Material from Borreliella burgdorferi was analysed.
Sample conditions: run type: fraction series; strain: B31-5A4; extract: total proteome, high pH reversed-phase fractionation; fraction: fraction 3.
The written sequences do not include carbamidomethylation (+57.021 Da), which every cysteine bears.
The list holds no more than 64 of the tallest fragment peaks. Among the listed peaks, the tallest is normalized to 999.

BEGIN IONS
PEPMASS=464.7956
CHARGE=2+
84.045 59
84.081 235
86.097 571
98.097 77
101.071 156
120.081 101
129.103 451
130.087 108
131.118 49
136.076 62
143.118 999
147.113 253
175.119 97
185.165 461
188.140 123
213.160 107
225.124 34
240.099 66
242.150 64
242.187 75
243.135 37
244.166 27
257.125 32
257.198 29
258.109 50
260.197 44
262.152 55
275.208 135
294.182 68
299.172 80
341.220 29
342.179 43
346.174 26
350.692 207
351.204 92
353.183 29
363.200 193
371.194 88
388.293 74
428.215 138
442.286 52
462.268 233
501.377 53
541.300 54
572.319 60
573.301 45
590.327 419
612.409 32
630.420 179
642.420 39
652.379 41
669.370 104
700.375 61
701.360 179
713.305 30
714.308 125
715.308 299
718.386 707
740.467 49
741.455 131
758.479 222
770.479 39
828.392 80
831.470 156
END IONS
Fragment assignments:
84.045  Imm-E-H2O
84.081  Imm-K-NH3
86.097  Imm-L/I
101.071  Imm-Q
129.103  y1-H2O
130.087  y1-NH3
143.118  a1
147.113  y1
257.198  y2-H2O
275.208  y2
353.183  int(EQL-H2O)
371.194  int(EQL)
388.293  y3
428.215  b3
501.377  y4
541.300  b4
612.409  y5-NH3
740.467  y6-H2O
741.455  y6-NH3
758.479  y6
Match: [Acetyl]-KEQLIKK
Chance of being right: 75%
Other candidates: [Acetyl]-KQELIKK (25%)
The peaks leave doubt about the order of one residue pair.